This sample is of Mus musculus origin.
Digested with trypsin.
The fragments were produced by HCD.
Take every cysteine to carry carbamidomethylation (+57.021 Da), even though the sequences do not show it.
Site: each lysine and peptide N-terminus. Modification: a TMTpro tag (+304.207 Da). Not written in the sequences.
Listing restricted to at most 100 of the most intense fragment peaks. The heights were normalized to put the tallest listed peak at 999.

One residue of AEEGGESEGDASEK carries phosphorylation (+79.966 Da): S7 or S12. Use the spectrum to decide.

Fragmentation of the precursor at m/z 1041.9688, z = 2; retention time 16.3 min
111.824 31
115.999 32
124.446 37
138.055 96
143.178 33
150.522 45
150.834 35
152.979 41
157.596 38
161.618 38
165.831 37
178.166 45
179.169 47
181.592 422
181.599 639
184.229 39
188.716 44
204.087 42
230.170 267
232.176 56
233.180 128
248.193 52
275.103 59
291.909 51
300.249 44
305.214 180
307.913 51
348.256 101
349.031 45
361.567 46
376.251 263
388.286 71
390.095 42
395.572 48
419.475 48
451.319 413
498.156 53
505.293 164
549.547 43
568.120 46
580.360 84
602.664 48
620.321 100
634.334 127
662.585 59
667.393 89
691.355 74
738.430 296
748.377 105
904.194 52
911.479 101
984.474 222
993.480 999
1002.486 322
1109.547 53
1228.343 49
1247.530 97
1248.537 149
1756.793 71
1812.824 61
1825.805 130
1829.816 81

What is seen for y_3 at 667.393 and y_4 at 738.430 fits S7 and does not fit S12. The site is S7: AEEGGES[Phospho]EGDASEK.

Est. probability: 99%
Identified fragments: [(451.319, "y_1"), (580.360, "y_2"), (667.393, "y_3"), (738.430, "y_4"), (376.251, "b_1"), (505.293, "b_2"), (634.334, "b_3"), (691.355, "b_4"), (748.377, "b_5"), (1247.530, "b_10-H3PO4"), (348.256, "a_1"), (305.214, "whole tag"), (1248.537, "b_10-H3PO4 13C")]